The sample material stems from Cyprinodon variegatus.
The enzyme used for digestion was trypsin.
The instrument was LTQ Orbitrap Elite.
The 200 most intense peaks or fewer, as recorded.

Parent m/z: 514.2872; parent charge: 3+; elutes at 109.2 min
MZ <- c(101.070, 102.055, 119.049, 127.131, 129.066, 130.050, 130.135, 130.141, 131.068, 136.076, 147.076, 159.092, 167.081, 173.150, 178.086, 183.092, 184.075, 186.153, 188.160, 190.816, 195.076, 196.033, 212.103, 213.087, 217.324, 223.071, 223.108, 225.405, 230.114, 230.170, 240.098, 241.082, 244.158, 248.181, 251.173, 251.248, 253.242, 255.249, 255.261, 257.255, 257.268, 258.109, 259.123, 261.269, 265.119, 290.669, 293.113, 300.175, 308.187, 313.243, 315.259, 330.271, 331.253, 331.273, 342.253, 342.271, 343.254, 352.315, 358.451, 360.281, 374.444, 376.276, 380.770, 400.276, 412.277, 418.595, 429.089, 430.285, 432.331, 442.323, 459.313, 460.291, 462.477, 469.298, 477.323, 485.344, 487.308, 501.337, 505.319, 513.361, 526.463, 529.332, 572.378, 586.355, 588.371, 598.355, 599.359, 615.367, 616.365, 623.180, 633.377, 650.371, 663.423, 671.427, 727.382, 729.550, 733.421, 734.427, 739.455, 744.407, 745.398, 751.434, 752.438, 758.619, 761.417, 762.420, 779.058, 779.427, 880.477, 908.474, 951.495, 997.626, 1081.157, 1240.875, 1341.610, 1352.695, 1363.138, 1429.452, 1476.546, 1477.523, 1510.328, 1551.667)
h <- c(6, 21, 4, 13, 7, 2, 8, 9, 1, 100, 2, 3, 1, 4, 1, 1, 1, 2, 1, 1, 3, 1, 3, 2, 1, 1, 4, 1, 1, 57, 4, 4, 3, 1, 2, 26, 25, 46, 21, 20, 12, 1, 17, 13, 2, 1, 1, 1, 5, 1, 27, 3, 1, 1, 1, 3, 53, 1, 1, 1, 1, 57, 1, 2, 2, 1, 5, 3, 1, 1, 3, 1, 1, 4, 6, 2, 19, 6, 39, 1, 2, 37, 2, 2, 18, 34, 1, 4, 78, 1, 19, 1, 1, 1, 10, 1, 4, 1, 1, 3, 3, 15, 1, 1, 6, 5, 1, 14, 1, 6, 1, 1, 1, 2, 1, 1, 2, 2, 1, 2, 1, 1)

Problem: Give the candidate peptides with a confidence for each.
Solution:
* [+229.1629]-IWSYEQEK[+229.1629] - secure

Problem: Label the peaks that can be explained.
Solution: Imm-Q 101.070; Imm-E 102.055; reporter 127.131; reporter 130.135; reporter 130.141; Imm-Y 136.076; Imm-W 159.092; int EQ-CO 230.114; whole tag 230.170; int EQ-H2O 240.098; y2-H2O²⁺ 244.158; int EQ 258.109; int YE-CO 265.119; int YE 293.113; y3-H2O²⁺ 308.187; a1 315.259; b1 343.254; y1 376.276; y2-H2O 487.308; a2 501.337; y2 505.319; b2 529.332; a3 588.371; b3-H2O 598.355; b3-H2O+i 599.359; y3-H2O 615.367; b3 616.365; y3 633.377; y4-H2O 744.407; y4-NH3 745.398; a4 751.434; a4+i 752.438; b4-H2O 761.417; b4-H2O+i 762.420; b4 779.427; a5 880.477; b5 908.474

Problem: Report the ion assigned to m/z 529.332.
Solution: The peak at m/z 529.332 comes from b2, that is, the first 2 residues (IW), charge 1+.

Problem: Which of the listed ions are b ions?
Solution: b1, b2, b3, b4 and b5.

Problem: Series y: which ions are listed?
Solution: y1, y2 and y3.

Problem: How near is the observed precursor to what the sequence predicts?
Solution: Referenced to the computed m/z of 514.2852, the error is +3.8 ppm.